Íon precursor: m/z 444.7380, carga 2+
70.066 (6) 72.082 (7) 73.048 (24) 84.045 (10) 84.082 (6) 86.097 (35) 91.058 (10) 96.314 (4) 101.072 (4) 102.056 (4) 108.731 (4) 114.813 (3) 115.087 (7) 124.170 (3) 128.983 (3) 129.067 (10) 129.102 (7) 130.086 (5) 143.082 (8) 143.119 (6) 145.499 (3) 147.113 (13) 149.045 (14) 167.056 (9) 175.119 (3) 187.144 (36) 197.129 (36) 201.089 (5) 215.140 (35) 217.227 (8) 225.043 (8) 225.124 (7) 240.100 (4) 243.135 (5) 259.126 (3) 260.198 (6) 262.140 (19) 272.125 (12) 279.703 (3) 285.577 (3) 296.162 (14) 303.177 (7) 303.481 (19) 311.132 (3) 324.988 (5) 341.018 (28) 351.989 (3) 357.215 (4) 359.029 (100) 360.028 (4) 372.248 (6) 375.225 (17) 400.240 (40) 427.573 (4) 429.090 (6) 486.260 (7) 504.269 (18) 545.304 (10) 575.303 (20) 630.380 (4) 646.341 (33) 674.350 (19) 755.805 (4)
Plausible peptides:
1) EIAAEIDK (prob. 0.99)
Formula: C38H65N9O15; Theoretical neutral mass: 887.4600 Da; Precursor mass error: +1.6 ppm; Protein match: Dual E2 ubiquitin-conjugating enzyme/E3 ubiquitin-protein ligase BIRC6 (Bruce, A0A0B4KG50); Protein positions: 1514-1521; Protein's organism: Drosophila melanogaster; Order not shown by the fragments: E1-I2
Matched peaks:
y1: 147.113
y2: 262.140
y3: 375.225
y4: 504.269
y5: 575.303
y6: 646.341
b2: 243.135
y1-H2O: 129.102
y1-NH3: 130.086
y3-H2O: 357.215
y4-H2O: 486.260
b2-H2O: 225.124
b3-H2O: 296.162
a1: 102.056
a2: 215.140
int(AAE): 272.125
Imm-E-H2O: 84.045
Imm-K-NH3: 84.082
Imm-L/I: 86.097

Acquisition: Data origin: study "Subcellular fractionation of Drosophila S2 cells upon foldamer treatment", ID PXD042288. The sample was obtained from Drosophila melanogaster. The study examines how synthetic foldamers that mimic double-stranded DNA affect the chromatin-bound proteome, with a focus on interference with the origin recognition complex. Drosophila cells were grown with 10 µM foldamer or without foldamer for 48 h, then separated into subcellular fractions for proteomic comparison. Sample details: material: cultured cells; medium: Schneider's Drosophila medium; time: 48 h. For digestion, trypsin was used. MS/MS on Q Exactive HF, fragmentation by HCD.